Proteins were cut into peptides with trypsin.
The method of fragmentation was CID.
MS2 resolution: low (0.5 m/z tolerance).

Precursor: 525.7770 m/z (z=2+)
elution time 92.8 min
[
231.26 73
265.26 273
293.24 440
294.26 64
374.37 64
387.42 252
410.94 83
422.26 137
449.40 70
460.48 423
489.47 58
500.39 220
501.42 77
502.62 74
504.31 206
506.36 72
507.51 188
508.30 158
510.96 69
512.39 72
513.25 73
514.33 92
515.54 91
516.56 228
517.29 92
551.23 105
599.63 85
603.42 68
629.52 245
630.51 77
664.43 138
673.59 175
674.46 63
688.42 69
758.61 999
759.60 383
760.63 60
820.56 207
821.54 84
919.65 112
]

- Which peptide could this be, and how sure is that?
  1. YEEEIRVL, 99%

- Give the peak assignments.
  758.61 -> y6 | 293.24 -> b2 | 460.48 -> b7^2 | 759.60 -> y6 iso1 | 265.26 -> a2 | 387.42 -> y3 | 629.52 -> y5 | 500.39 -> y4 | 820.56 -> b6 | 664.43 -> b5 | 422.26 -> b3 | 919.65 -> b7 | 551.23 -> b4 | 821.54 -> b6 iso1 | 410.94 -> b6^2 | 501.42 -> y4 iso1 | 630.51 -> y5 iso1 | 231.26 -> y2

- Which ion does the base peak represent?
  The signal at m/z 758.61 corresponds to y6, namely the last 6 residues (EEIRVL), charge 1+.

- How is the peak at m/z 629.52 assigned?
  m/z: 629.52 | Ion: y5 | Description: the last 5 residues (EIRVL), charge 1+

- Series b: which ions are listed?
  b2, b3, b4, b5, b6 and b7.

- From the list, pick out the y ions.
  y2, y3, y4, y5 and y6.